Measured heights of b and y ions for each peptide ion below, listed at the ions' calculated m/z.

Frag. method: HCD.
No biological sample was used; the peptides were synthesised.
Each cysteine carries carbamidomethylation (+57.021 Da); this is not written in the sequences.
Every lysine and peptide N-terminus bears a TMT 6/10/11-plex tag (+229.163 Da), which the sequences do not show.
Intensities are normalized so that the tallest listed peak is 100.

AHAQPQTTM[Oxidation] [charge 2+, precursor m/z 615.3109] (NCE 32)
166.05 22 y1+
267.10 13 y2+
301.21 3 b1+
319.18 14 b4++
367.71 5 b5++
368.15 7 y3+
431.74 12 b6++
438.27 10 b2+
482.26 3 b7++
509.30 21 b3+
593.26 27 y5+
637.36 100 b4+
862.47 20 b6+
963.52 6 b7+

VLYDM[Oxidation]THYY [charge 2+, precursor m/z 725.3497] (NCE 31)
182.08 2 y1+
329.24 24 b1+
345.14 23 y2+
442.32 27 b2+
482.20 31 y3+
553.28 84 b7++
583.25 6 y4+
605.39 22 b3+
634.81 34 b8++
720.41 100 b4+
730.29 5 y5+
845.31 2 y6+
867.45 42 b5+
968.50 74 b6+
1008.38 2 y7+
1105.55 7 b7+
1121.46 4 y8+

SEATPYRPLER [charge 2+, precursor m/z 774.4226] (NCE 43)
175.12 94 y1+
304.16 7 y2+
317.20 34 b1+
417.24 11 y6++
446.24 75 b2+
465.76 5 y7++
514.30 57 y4+
516.29 5 y8++
517.28 64 b3+
517.78 20 b7++
551.80 5 y9++
618.33 100 b4+
687.37 20 b10++
878.45 19 b6+
930.52 6 y7+
1102.60 5 y9+

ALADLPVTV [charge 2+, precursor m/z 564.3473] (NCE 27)
118.09 2 y1+
219.13 61 y2+
318.20 3 y3+
414.29 1 b2+
415.26 17 y4+
485.33 1 b3+
600.36 28 b4+
713.44 100 b5+
810.49 4 b6+
909.56 47 b7+
1010.61 1 b8+

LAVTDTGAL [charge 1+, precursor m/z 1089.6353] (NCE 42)
132.10 1 y1+
343.25 100 b1+
414.29 95 b2+
513.36 19 b3+
614.41 4 b4+
729.43 13 b5+
830.48 1 b6+
887.50 1 b7+

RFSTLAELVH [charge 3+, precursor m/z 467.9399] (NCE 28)
156.08 75 y1+
255.15 6 y2+
368.23 1 y3+
417.76 2 b5++
453.27 7 b6++
497.27 1 y4+
517.80 81 b7++
568.31 3 y5+
574.34 100 b8++
623.87 49 b9++
905.54 1 b6+
1034.58 16 b7+
1147.67 12 b8+

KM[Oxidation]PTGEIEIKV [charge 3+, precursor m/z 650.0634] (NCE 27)
118.09 2 y1+
294.22 12 b1++
294.72 7 y3++
367.74 42 b2++
416.26 11 b3++
466.79 36 b4++
475.34 40 y2+
495.30 12 b5++
559.82 71 b6++
587.43 9 b1+
588.43 52 y3+
607.86 10 y9++
616.36 100 b7++
680.88 67 b8++
681.38 47 y10++
717.47 45 y4+
734.46 5 b2+
737.42 24 b9++
830.55 19 y5+
959.60 6 y6+
1016.62 16 y7+
1214.72 11 y9+

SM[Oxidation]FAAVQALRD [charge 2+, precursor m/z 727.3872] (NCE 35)
317.20 100 b1+
660.87 67 b10++
753.38 67 b5+
772.43 33 y7+
843.47 67 y8+
852.45 33 b6+
990.54 67 y9+

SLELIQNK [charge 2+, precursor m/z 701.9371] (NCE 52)
317.20 74 b1+
376.28 11 y1+
430.29 38 b2+
490.32 9 y2+
559.33 100 b3+
618.38 5 y3+
672.41 20 b4+
731.46 2 y4+
785.50 3 b5+

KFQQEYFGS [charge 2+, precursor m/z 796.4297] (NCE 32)
163.07 1 y2+
310.14 3 y3+
495.81 17 b4++
560.33 100 b5++
587.43 7 b1+
641.86 67 b6++
715.40 25 b7++
734.50 3 b2+
743.91 15 b8++
862.56 4 b3+
990.61 3 b4+
1119.66 6 b5+
1282.72 2 b6+